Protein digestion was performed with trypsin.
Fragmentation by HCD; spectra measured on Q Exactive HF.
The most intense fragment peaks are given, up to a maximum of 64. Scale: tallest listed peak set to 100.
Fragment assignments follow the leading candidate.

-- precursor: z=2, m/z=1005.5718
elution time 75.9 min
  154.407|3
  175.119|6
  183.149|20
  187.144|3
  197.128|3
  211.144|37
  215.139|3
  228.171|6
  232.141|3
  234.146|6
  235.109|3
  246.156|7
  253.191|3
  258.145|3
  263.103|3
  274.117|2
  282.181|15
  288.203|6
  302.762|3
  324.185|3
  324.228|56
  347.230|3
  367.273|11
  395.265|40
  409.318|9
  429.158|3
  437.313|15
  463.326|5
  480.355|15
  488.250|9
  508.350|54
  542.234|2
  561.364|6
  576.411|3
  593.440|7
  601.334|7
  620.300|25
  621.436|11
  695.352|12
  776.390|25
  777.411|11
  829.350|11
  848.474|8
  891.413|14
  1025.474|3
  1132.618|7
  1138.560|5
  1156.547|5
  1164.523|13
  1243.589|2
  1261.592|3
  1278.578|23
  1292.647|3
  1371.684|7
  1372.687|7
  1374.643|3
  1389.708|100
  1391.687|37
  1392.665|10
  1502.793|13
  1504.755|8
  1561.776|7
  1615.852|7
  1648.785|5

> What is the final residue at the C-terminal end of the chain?
Lysine [K].

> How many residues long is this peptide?
19 residues in total.

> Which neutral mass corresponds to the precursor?
Take the m/z, subtract 1.00728, multiply what remains by 2, and you get 2009.129 Da.

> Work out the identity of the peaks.
y2+ = 234.146 | b3+ = 282.181 | int(LPL) = 324.228 | y3+ = 347.230 | a4+ = 367.273 | b4+ = 395.265 | int(PC[+57.0215]GN) = 429.158 | int(LPLL) = 437.313 | a5+ = 480.355 | b5+ = 508.350 | y5+ = 561.364 | a6+ = 593.440 | b6+ = 621.436 | y13++ = 695.352 | y8+ = 848.474 | y11+ = 1132.618 | y12+ = 1292.647 | y13-H2O+ = 1371.684 | y13-NH3+ = 1372.687 | y13+ = 1389.708 | y14+ = 1502.793 | y15+ = 1615.852

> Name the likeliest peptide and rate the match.
1. ALPLLLPC[+57.0215]GNLATDTLLSK	secure

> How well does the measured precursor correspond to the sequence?
By calculation the m/z is 1005.5688, which means an error of +3.0 ppm.

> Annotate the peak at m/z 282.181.
Ion b3+ is the peak at m/z 282.181: the first 3 residues (ALP), charge 1+.